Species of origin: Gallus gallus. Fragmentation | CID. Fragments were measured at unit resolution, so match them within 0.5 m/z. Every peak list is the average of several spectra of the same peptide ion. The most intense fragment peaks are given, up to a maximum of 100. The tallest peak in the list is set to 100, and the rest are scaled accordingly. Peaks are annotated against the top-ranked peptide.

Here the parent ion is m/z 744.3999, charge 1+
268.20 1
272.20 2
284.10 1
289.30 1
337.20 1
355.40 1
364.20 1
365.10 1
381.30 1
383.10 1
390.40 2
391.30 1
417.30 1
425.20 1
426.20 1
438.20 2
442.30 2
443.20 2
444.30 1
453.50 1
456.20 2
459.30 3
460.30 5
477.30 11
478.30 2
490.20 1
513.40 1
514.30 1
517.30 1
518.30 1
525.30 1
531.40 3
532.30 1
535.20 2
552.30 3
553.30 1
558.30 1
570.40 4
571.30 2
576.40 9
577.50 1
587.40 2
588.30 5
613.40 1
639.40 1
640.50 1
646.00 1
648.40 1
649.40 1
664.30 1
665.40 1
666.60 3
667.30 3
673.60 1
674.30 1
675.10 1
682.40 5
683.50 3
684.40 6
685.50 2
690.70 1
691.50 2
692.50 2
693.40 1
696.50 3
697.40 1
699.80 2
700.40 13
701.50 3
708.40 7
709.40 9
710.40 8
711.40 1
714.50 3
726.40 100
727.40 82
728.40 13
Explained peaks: {"477.30": "y4+", "576.40": "y5+ +V", "726.40": "precursor-H2O+", "478.30": "y4+ iso1", "577.50": "y5+ iso1"}
Peptide call: APVSTNR 99%
PTMs: none | Formula: C30H53N11O11 | Calculated monoisotopic mass: 743.3926 Da | Matched intensity: 33% | Protein match: Mucin-5B (MUC5B, Q98UI9) | Stretches of unproven order: A1-P2, S4-R7